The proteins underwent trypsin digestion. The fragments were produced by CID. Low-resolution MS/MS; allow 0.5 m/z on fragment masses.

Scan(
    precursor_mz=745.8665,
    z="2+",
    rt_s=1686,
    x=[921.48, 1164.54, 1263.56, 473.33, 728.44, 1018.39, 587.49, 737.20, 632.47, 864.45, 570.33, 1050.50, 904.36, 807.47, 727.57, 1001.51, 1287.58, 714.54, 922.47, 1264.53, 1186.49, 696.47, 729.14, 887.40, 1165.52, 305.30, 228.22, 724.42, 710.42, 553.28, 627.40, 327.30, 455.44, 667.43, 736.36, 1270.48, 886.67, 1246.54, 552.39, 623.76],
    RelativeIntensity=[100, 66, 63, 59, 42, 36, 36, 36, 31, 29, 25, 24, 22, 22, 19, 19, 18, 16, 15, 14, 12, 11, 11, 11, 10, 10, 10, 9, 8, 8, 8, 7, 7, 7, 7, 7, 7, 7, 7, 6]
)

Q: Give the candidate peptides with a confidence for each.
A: {"VQVNEGGGYNPATGK": "99%"}

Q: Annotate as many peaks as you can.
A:
mz,ion
228.22,b2+
305.30,y3+
327.30,b3+
473.33,y5+
552.39,b5-H2O+
553.28,b5-NH3+
570.33,b5+
587.49,y6+
627.40,b6+
632.47,y13++
667.43,b7-NH3+
696.47,y14++
724.42,b8-NH3+
737.20,precursor-H2O++
807.47,y8+
864.45,y9+
887.40,b9-NH3+
904.36,b9+
921.48,y10+
922.47,y10+ isotope
1001.51,b10-NH3+
1018.39,b10+
1050.50,y11+
1164.54,y12+
1165.52,y12+ isotope
1186.49,b12+
1246.54,y13-NH3+
1263.56,y13+
1264.53,y13+ isotope
1270.48,b13-NH3+
1287.58,b13+

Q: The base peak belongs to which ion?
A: That peak, m/z 921.48, is y10+: the last 10 residues (GGGYNPATGK), charge 1+.

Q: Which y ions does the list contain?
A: y3, y5, y6, y8, y9, y10, y11, y12, y13 and y14.

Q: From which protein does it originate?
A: Collagen alpha-2(VIII) chain (CGI_10016424, K1R4Q7), residues 92 to 106; number of other genes with the same peptide: 2.

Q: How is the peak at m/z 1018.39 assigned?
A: The ion at m/z 1018.39 is b10+, corresponding to the first 10 residues (VQVNEGGGYN), charge 1+.